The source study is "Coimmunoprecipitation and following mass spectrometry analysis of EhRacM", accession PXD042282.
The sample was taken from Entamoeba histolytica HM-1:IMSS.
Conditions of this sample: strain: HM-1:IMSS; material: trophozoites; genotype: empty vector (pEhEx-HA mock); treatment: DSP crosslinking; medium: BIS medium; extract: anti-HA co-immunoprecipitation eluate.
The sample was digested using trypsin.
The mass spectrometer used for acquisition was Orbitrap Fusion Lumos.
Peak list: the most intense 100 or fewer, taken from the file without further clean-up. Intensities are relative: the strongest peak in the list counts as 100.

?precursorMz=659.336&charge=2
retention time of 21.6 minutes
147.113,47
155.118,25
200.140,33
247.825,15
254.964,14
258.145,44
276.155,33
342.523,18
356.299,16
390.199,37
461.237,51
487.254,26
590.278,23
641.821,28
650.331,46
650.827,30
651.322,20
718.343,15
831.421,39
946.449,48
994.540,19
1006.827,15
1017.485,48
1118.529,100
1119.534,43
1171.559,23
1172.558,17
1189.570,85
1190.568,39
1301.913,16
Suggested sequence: KATADLQEANEK (0.99)
Modifications: none; Monoisotopic mass: 1316.6572 Da; Backbone bonds with an ion: 11 of 11; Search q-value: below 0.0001; Protein's organism: Entamoeba histolytica; Measured neutral mass: 1316.657 Da; Order not shown by the fragments: none
Peak identities:
* 147.113 = y1
* 276.155 = y2
* 390.199 = y3
* 461.237 = y4
* 590.278 = y5
* 718.343 = y6
* 831.421 = y7
* 946.449 = y8
* 1017.485 = y9
* 1118.529 = y10
* 1189.570 = y11
* 200.140 = b2
* 487.254 = b5
* 1171.559 = b11
* 258.145 = y2-H2O
* 650.331 = precursor-H2O(2+)
* 650.827 = precursor-H2O(2+) iso1
* 1119.534 = y10 iso1
* 1172.558 = b11 iso1
* 1190.568 = y11 iso1